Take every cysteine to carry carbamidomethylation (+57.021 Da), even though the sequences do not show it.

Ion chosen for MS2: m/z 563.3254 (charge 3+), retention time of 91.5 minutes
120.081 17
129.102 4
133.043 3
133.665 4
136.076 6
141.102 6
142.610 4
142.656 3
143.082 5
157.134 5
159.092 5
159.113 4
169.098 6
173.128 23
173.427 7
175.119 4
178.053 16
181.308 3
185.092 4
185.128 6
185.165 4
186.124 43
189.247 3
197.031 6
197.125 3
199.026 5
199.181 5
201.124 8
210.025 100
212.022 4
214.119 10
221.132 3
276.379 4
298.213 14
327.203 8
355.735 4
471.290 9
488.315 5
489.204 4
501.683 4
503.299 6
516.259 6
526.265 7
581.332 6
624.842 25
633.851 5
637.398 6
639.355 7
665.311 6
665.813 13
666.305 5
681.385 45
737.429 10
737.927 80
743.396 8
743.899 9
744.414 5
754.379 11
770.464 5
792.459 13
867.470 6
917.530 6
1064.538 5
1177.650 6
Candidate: NVIISSAAER(+10)PLEIR(+10)
Reliability: weak, 50%
Lower-ranked matches: NVILSSAAER(+10)PLEIR(+10) [weak, 50%]
I/L variants: identical fragment masses.
Observed mass: 1686.954 Da
Fragment annotation for the leading candidate:
- y13++, 737.927
- y12++, 681.385
- a2, 186.124
- y11++, 624.842
- y2, 298.213
- b2, 214.119
- b14-NH3++, 743.899
- b3, 327.203
- y10++, 581.332
- y1, 185.128
- b9-H2O, 867.470
- y5, 637.398

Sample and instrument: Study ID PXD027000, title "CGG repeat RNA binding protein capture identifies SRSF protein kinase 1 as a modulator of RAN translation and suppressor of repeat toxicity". Organism of origin: Homo sapiens. The study captures proteins bound to CGG repeat RNA inside cells to find regulators of repeat-associated non-AUG (RAN) translation in FXTAS. HEK293T cells were SILAC-labelled, with light cells expressing a PP7-tagged AUG-nLuc control RNA, medium cells a CGG100 repeat RNA and heavy cells a GGGGCC70 repeat RNA. Tagged RNAs were pulled down via FLAG-tagged PP7 coat protein under basal conditions or after thapsigargin-induced stress, in two independent experiments. Experimental condition: strain: HEK293T; material: cells; extract: FLAG pull-down of PP7-tagged RNA. Digest: trypsin. Instrument = Orbitrap Fusion; fragmentation = HCD.